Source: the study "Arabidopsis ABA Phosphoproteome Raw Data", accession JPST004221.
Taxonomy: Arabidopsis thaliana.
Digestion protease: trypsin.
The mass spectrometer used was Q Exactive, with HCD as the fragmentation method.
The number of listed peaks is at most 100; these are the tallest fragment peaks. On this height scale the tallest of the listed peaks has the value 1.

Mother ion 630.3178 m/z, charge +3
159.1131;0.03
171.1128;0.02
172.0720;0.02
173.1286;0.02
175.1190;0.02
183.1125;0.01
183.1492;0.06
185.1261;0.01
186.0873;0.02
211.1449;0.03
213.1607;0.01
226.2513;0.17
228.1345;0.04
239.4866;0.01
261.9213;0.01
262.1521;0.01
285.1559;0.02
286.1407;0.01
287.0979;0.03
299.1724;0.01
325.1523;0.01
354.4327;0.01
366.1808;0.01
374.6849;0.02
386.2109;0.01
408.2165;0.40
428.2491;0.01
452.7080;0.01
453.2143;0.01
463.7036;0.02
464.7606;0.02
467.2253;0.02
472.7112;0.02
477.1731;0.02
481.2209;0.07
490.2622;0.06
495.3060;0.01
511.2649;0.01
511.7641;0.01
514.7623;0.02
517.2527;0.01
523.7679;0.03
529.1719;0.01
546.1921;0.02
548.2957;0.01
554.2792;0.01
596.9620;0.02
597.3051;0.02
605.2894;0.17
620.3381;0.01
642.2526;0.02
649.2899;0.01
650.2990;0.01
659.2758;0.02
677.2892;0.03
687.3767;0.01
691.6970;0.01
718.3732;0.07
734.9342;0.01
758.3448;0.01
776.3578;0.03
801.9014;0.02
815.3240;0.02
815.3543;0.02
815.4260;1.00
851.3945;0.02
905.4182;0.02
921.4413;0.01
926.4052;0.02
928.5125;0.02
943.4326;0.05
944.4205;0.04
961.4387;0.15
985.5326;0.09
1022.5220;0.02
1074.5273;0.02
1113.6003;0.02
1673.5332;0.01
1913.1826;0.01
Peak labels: 815.4260 = y7, 408.2165 = y7²⁺, 605.2894 = y5, 961.4387 = b9, 985.5326 = y9, 718.3732 = y6, 183.1492 = internal LP-CO, 490.2622 = y4, 943.4326 = b9-H2O, 228.1345 = internal VQ, 944.4205 = b9-NH3, 776.3578 = b7, 211.1449 = internal LP, 287.0979 = b3, 677.2892 = b6, 175.1190 = y1, 1113.6003 = y10, 172.0720 = b2, 477.1731 = b4, 1074.5273 = b10, 928.5125 = y8, 659.2758 = b6-H2O, 285.1559 = internal VQG, 464.7606 = y8²⁺, 171.1128 = internal GL, 186.0873 = internal QG, 546.1921 = b5-H2O, 299.1724 = internal QGL, 548.2957 = y10-H2O²⁺, 758.3448 = b7-H2O, 213.1607 = internal IV, 554.2792 = internal PIDEV, 262.1521 = y2, 649.2899 = a6, 428.2491 = internal SIVQ
Peptide call: NGDW(kyn)SIVQGLPIDEVSR
Confidence: probable
PTMs: oxidation to kynurenine on W4 | Formula: C81H129N23O29 | Explained intensity: 75% | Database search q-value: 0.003 | Order taken from the database: N1-G2, S5-I6, E14-V15